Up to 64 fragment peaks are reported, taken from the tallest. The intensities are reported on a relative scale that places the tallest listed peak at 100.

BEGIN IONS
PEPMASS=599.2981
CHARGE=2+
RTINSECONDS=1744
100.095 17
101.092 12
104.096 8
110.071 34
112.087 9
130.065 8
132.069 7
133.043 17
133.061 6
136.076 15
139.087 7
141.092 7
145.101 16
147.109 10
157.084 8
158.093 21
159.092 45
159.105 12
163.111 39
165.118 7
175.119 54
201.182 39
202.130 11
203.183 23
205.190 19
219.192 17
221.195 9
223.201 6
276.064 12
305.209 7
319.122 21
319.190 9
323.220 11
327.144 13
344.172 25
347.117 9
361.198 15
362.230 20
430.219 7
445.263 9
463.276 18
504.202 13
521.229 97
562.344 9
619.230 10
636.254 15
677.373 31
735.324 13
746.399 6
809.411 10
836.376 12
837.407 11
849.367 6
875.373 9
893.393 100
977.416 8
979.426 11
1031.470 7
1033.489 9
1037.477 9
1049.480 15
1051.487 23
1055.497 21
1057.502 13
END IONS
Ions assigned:
y3 521.23
y1 175.12
Imm-W 159.09
b4 677.37
y2-NH3 344.17
y1-NH3 158.09
b1 362.23
b2 463.28
Imm-C(cam) 133.04
y2 361.20
y4 636.25
y5 735.32
y3-NH3 504.20
y6 836.38
b5 837.41
a5 809.41
y4-NH3 619.23
Imm-R-NH3 112.09
b3 562.34
Putative peptide: (+304.21)-GTVDC(+57.02)WR
Confidence: almost certain
Mods: an iTRAQ 8-plex tag on the N-terminus and carbamidomethylation on C5
Chemical formula: C44[13C]7H80N15[15N]O15S
Explained intensity: 40%
Bond coverage: 6 of 6
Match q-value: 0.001
Measured neutral mass: 1196.582 Da
Order taken from the database: none

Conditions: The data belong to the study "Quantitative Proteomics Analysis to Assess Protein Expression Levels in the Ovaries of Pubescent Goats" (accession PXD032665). Taxon: Capra hircus. Recorded for this sample: strain: Anhui white goat; material: ovary; itraq mix: prepubertal and pubertal ovaries. The protease used was trypsin. Instrument used: Q Exactive HF.